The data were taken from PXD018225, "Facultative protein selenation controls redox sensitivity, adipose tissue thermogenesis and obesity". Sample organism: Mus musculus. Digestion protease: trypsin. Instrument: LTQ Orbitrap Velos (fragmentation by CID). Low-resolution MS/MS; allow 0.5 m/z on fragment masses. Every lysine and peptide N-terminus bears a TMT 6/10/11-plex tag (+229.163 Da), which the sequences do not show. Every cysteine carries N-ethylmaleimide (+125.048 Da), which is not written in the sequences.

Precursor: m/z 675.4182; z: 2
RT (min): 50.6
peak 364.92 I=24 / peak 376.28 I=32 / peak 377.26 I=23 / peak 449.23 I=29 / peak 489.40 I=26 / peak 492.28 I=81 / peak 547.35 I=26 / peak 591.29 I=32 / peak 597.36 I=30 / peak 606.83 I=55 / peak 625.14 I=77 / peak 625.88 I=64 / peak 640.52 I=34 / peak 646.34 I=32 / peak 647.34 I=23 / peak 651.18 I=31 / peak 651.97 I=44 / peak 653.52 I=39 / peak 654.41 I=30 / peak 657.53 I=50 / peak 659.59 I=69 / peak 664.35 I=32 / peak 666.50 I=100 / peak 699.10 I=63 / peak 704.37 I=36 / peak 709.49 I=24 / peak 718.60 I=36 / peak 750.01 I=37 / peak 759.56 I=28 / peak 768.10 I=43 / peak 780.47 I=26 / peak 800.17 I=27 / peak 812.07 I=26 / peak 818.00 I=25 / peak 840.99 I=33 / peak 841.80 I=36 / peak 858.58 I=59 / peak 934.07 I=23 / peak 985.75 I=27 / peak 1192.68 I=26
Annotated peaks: 376.28 [y1 +K]; 547.35 [y3 +NG]; 646.34 [y4 +V]; 759.56 [y5 +I]; 858.58 [y6 +V]; 377.26 [b1 +F]; 492.28 [b2 +D]; 591.29 [b3 +V]; 704.37 [b4 +I]; 666.50 [prec-H2O++]
Assignment: FDVIVNGK (confidence 99%)
Modified residues: only the fixed ones
Calculated mass: 1348.8120 Da
Error: +7.3 ppm
Matched intensity: 29%
Backbone bonds with an ion: 6 of 7
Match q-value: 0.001
Protein match: P2X purinoceptor 5 (P2rx5, Q91VE2)
Position in protein: 320-327
Stretches of unproven order: N6-G7